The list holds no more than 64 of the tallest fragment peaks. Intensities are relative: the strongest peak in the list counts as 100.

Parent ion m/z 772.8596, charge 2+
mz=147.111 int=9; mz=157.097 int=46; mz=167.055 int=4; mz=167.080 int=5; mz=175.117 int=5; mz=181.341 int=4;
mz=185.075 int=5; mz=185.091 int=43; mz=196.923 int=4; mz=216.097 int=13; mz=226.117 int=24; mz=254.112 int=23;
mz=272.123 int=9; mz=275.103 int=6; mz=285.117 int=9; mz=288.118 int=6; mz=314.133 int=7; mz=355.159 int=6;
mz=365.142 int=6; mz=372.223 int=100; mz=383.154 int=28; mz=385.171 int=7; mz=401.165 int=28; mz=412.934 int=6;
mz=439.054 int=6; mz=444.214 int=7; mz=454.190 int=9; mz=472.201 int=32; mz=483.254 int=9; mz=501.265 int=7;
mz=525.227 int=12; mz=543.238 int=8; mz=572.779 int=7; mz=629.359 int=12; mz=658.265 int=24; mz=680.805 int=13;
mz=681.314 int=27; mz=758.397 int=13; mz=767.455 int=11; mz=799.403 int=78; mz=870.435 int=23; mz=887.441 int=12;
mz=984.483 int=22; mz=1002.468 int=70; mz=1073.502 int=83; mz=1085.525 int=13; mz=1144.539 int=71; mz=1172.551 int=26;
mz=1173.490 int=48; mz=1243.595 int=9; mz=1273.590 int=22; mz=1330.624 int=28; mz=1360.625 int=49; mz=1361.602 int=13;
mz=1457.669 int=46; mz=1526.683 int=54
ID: SPSEAADEEKEPQK
Est. probability: 99%
PTMs: none; Calculated monoisotopic mass: 1543.7002 Da; Intensity explained: 70%; Backbone bonds with an ion: 12 of 13; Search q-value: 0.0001; Protein's organism: Homo sapiens; Neutral mass: 1543.705 Da; Order not fixed by the main ion series: P12-Q13
Matched peaks:
147.111 → y1+
372.223 → y3+
501.265 → y4+
629.359 → y5+
758.397 → y6+
887.441 → y7+
1002.468 → y8+
1073.502 → y9+
1144.539 → y10+
572.779 → y10++
1273.590 → y11+
1360.625 → y12+
680.805 → y12++
1457.669 → y13+
185.091 → b2+
272.123 → b3+
401.165 → b4+
472.201 → b5+
543.238 → b6+
658.265 → b7+
1173.490 → b11+
483.254 → y4-H2O+
167.080 → b2-H2O+
254.112 → b3-H2O+
383.154 → b4-H2O+
454.190 → b5-H2O+
525.227 → b6-H2O+
157.097 → a2+
226.117 → PQ internal
288.118 → SEA internal
314.133 → PSE internal
355.159 → EPQ internal
385.171 → PSEA internal

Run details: Source organism: Homo sapiens. Proteins were digested with trypsin. What were the spectra measured on? Q Exactive. Peaks come from MaxQuant's processed lists, in which most multiply charged fragments are given as 1+.